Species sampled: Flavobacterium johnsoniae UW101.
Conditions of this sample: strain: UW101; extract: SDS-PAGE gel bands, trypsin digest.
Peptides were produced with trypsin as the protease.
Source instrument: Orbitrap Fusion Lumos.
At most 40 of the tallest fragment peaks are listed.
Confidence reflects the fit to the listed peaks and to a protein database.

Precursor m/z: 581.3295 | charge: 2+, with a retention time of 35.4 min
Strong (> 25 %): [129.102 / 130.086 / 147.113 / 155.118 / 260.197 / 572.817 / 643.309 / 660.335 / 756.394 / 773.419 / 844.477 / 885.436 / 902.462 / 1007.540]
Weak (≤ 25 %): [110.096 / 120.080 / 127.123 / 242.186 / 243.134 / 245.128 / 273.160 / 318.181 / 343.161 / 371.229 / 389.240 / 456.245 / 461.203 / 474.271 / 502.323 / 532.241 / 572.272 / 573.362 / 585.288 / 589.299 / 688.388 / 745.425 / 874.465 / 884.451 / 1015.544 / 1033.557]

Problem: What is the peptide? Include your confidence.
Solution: [Delta:H(2)C(2)]-KYGVDALEIK - very likely

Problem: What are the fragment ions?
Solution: [(127.123, "a(1)"), (129.102, "y(1)-H2O"), (130.086, "y(1)-NH3"), (147.113, "y(1)"), (155.118, "b(1)"), (242.186, "y(2)-H2O"), (243.134, "int LE"), (260.197, "y(2)"), (318.181, "b(2)"), (343.161, "int GVDA"), (371.229, "y(3)-H2O"), (389.240, "y(3)"), (474.271, "b(4)"), (502.323, "y(4)"), (572.272, "b(5)-NH3"), (572.817, "precursor-NH3 2+"), (573.362, "y(5)"), (589.299, "b(5)"), (643.309, "b(6)-NH3"), (660.335, "b(6)"), (688.388, "y(6)"), (745.425, "a(7)"), (756.394, "b(7)-NH3"), (773.419, "b(7)"), (844.477, "y(8)"), (874.465, "a(8)"), (884.451, "b(8)-H2O"), (885.436, "b(8)-NH3"), (902.462, "b(8)"), (1007.540, "y(9)"), (1015.544, "b(9)")]

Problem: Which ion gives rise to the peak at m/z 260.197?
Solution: The peak at m/z 260.197 is the ion y(2), which here means the last 2 residues (IK), charge 1+.

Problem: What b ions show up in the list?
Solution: b1, b2, b4, b5, b6, b7, b8 and b9.